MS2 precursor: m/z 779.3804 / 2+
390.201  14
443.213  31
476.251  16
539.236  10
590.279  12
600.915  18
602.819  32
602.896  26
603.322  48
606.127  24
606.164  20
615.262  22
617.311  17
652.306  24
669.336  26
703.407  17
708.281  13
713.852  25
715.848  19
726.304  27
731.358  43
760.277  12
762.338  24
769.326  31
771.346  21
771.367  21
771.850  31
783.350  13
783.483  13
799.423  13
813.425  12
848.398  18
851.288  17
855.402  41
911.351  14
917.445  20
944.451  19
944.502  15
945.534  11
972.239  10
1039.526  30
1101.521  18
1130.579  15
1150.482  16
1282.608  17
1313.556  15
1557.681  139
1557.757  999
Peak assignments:
390.201: y3
590.279: y5
944.502: y8
855.402: b6
1039.526: b8
1282.608: b10
799.423: y7-NH3
1557.757: parent
Likeliest peptide: KLY[Phospho]EQILAENEK
Conf.: good
PTMs: phosphorylation on Y3; Calculated mass: 1556.7487 Da; Cleavages seen: 6 of 11; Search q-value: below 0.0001; From protein: Protein phosphatase 1 regulatory subunit 12A (PPP1R12A, O14974); Order not shown by the fragments: K1-E4, Q5-I6, E11-K12

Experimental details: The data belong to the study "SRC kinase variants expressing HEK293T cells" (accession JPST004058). Biological source: Homo sapiens. Sample details: strain: HEK293T; material: cell lysate; extract: TiO2 phosphopeptide enrichment. The digesting enzyme was trypsin.